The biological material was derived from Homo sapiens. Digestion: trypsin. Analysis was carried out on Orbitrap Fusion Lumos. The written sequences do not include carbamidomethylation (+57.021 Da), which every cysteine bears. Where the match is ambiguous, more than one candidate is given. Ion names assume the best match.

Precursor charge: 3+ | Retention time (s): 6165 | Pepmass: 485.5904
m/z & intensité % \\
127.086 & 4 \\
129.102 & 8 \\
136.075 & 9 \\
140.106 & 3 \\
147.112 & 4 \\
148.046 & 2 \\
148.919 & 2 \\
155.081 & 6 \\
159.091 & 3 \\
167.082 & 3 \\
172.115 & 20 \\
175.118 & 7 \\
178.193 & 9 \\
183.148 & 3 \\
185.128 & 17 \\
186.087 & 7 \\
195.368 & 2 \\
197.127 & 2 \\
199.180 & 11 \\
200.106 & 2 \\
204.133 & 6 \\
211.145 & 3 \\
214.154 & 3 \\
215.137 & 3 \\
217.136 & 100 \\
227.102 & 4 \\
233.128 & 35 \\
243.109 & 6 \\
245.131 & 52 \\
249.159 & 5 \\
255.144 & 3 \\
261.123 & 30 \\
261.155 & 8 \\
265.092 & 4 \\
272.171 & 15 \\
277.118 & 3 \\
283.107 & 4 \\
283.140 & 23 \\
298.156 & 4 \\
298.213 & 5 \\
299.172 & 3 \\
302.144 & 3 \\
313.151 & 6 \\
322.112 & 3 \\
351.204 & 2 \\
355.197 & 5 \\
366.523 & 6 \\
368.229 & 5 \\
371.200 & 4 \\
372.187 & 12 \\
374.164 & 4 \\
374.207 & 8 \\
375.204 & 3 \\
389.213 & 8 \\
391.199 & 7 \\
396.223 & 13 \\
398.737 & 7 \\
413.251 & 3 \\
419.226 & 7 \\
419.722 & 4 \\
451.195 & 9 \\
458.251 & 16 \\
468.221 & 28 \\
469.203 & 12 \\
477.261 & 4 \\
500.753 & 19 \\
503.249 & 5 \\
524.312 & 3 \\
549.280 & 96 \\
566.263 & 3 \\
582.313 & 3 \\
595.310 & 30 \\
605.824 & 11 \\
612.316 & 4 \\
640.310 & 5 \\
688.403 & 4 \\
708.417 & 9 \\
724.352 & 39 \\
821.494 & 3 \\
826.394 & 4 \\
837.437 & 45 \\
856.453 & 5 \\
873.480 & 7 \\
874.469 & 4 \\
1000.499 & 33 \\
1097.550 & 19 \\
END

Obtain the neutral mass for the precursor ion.
The neutral mass is 1453.749 Da, from (m/z − 1.00728) × 3.

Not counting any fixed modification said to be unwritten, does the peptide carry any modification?
No.

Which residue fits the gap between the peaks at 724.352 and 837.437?
Gap: 113.085 | Match: leucine or isoleucine (L/I) | Residue mass: 113.084

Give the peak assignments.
[(175.118, "y1 +R"), (272.171, "y2 +P"), (458.251, "y3 +W"), (595.310, "y4 +H"), (298.156, "y4++"), (724.352, "y5 +E"), (837.437, "y6 +I"), (419.226, "y6++"), (1000.499, "y7 +Y"), (500.753, "y7++"), (1097.550, "y8 +P"), (549.280, "y8++"), (366.523, "y8+++"), (605.824, "y9++ +I"), (245.131, "b2 +ML"), (255.144, "y2-NH3"), (217.136, "a2"), (183.148, "int. IP-CO"), (211.145, "int. IP"), (233.128, "int. PY-CO"), (261.123, "int. PY"), (374.207, "int. IPY"), (503.249, "int. PYIE"), (640.310, "int. PYIEH"), (136.075, "Y immonium"), (159.091, "W immonium")]

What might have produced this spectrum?
MLIPYIEHWPR
Match confidence: almost certain, 99%